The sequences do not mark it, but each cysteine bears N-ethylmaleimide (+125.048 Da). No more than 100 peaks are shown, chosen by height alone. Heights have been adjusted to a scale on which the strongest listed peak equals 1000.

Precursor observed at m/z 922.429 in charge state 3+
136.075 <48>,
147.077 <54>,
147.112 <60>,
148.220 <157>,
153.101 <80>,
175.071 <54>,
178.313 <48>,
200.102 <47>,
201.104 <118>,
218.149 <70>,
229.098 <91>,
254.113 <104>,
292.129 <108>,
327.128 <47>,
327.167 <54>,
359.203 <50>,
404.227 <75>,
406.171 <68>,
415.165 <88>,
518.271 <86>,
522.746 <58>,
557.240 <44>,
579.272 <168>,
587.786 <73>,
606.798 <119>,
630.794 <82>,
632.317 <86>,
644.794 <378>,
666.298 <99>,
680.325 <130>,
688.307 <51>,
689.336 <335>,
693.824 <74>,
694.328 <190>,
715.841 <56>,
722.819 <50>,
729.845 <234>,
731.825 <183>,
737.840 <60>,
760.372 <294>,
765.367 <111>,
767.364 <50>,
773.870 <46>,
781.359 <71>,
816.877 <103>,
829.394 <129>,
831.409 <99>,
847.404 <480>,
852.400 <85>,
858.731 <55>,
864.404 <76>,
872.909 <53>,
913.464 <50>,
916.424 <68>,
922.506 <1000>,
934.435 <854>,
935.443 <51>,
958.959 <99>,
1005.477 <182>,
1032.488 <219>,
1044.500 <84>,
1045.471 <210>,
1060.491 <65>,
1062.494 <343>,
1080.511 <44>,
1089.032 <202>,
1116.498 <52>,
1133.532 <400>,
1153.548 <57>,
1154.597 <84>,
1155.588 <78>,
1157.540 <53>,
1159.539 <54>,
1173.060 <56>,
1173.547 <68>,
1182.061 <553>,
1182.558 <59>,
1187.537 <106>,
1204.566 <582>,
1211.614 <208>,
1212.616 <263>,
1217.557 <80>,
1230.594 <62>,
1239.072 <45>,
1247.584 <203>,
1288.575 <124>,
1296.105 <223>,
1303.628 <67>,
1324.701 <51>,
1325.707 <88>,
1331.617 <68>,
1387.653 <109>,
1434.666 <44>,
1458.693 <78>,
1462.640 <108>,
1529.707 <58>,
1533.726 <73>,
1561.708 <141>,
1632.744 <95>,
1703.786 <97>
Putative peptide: SSPMGELFRPDNMVAAQSSAGNNWAK
Certainty: 99%
Intensity explained: 61%
Bonds covered: 23 of 25
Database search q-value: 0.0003
Measured neutral mass: 2764.265 Da
Residues whose order the peaks leave open: P10-D11
Fragment annotation:
  147.112 y1
  218.149 y2
  404.227 y3
  518.271 y4
  632.317 y5
  689.336 y6
  760.372 y7
  847.404 y8
  934.435 y9
  1062.494 y10
  1133.532 y11
  1204.566 y12
  1303.628 y13
  1434.666 y14
  958.959 y18^2
  1032.488 y19^2
  1089.032 y20^2
  1153.548 y21^2
  1182.061 y22^2
  1247.584 y23^2
  1296.105 y24^2
  864.404 y24^3
  175.071 b2
  1005.477 b9
  1217.557 b11
  666.298 b12^2
  1462.640 b13
  731.825 b13^2
  1561.708 b14
  781.359 b14^2
  1632.744 b15
  816.877 b15^2
  1703.786 b16
  852.400 b16^2
  916.424 b17^2
  829.394 y8-H2O
  1045.471 y10-NH3
  522.746 y10-H2O^2
  1116.498 y11-NH3
  1187.537 y12-NH3
  1080.511 y20-NH3^2
  1173.060 y22-H2O^2
  1239.072 y23-NH3^2
  254.113 b3-H2O
  722.819 b13-H2O^2
  147.077 a2
  200.102 internal-AQ
  201.104 internal-PM-CO
  229.098 internal-PM
  327.128 internal-PDN
  415.165 internal-PMGE
  557.240 internal-PDNMV
  935.443 y9 M+1
  1182.558 y22^2 M+1

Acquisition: Organisms in this study: Yarrowia lipolytica and Rhodotorula toruloides. Conditions of this sample: strain: IFO0880; material: cells; method: label-free data-dependent acquisition, Orbitrap Fusion Lumos. The peptides result from digestion with trypsin. Precursors were fragmented using HCD.